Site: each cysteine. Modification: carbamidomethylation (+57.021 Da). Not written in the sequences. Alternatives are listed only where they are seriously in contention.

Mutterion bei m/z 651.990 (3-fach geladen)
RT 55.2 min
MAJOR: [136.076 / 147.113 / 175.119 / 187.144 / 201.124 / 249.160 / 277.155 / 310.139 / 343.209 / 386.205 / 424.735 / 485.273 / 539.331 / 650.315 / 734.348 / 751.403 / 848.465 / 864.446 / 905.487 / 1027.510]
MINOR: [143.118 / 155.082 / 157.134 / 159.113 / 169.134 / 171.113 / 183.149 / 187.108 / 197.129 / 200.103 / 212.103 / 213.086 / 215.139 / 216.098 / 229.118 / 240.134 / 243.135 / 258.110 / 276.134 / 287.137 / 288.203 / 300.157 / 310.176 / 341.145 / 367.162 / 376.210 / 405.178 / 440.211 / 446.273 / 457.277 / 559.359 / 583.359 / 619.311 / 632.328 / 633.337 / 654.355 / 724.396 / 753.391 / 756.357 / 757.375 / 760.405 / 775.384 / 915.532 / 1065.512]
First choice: VSAQVFQECGPPDPVPAR
Posterior probability: 99%
Could also be: none
Mods: only the fixed ones | Theoretical neutral mass: 1952.9414 Da | Explained intensity: 42% | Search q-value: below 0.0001 | Organism: Homo sapiens | Residues the ladder does not order: V1-S2, A3-Q4, F6-Q7, P14-V15, P16-A17
Marked peaks: y1 = 175.119; y3 = 343.209; y5 = 539.331; y6 = 654.355; y7 = 751.403; y7^2 = 376.210; y8 = 848.465; y8^2 = 424.735; y9 = 905.487; y10 = 1065.512; b2 = 187.108; b4 = 386.205; b5 = 485.273; b7 = 760.405; b3-H2O = 240.134; a2 = 159.113; a5 = 457.277; internal-SAQ = 287.137; internal-PPD = 310.139; internal-GPPD = 367.162; internal-FQE = 405.178

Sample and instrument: Species listed for the study: Homo sapiens and Mus musculus. For digestion, trypsin was used. Precursors were fragmented using HCD; instrument: Q Exactive.